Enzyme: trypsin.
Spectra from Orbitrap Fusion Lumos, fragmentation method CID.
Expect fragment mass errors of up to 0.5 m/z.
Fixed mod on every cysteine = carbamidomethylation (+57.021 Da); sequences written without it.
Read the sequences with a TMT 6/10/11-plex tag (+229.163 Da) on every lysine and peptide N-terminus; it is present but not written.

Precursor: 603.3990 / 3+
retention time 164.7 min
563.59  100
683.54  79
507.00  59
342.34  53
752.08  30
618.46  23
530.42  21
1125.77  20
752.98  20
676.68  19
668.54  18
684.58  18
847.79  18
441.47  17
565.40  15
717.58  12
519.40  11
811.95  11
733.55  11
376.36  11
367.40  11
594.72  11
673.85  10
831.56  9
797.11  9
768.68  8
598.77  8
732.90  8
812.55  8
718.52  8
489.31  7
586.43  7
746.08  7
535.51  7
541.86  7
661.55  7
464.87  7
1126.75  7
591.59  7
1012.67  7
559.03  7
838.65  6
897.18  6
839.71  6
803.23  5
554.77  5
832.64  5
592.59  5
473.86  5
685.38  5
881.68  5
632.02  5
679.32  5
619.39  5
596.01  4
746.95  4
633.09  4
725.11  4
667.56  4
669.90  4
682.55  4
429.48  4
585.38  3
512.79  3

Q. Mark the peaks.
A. y1 at 376.36, y2 at 489.31, y3 at 586.43, y4 at 683.54, y4(2+) at 342.34, y8(2+) at 535.51, y12(2+) at 733.55, b7 at 881.68, b7(2+) at 441.47, b8 at 1012.67, b8(2+) at 507.00, b9 at 1125.77, b9(2+) at 563.59, y4+i at 684.58, b9+i at 1126.75

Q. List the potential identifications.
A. ILGLLAAMLPPLK
ID confidence: very strong, 99%